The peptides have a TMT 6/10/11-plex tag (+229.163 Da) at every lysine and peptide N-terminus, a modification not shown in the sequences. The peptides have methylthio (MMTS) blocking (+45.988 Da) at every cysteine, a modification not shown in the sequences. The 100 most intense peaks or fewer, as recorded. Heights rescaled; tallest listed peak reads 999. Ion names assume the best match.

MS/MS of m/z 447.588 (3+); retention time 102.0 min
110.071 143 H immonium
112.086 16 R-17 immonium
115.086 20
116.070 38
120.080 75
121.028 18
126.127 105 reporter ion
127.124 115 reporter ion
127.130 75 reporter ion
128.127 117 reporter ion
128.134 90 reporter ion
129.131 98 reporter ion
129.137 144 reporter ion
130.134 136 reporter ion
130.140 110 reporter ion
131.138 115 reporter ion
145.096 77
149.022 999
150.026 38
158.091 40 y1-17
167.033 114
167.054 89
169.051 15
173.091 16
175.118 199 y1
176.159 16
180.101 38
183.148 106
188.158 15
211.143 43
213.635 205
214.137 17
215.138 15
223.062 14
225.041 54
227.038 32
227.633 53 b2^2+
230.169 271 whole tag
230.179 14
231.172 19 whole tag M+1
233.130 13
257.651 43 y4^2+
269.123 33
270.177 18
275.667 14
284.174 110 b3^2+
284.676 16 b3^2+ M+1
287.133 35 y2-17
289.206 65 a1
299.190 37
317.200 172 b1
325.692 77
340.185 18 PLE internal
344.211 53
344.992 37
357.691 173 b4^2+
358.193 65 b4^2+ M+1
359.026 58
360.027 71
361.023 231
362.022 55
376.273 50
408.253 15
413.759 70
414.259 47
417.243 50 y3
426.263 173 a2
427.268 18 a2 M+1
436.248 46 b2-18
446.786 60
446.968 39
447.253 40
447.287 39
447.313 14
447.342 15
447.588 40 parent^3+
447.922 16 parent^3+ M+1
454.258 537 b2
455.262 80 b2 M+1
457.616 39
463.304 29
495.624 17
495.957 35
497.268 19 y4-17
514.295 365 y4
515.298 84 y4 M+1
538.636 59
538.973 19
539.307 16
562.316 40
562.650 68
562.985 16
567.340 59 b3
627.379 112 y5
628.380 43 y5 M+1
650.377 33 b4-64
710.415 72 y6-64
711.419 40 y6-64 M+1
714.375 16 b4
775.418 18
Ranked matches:
  SHLM[Oxidation]LPLER - 99%
Mods: oxidation on M4 | Matched intensity: 55% | Cleavages seen: 7 of 8 | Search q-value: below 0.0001 | Precursor neutral mass: 1339.742 Da

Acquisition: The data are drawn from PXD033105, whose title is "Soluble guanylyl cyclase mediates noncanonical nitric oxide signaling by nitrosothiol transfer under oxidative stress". The study covers Mus musculus and Rattus norvegicus. Proteins digested with trypsin, TMT 10-plex labelled, pooled, high-pH RP fractionated; biotinylated (formerly S-nitrosated) peptides enriched by avidin affinity; nano-LC C18 on Orbitrap, data-dependent CID MS/MS. Protease: trypsin. MS/MS acquired on Q Exactive HF.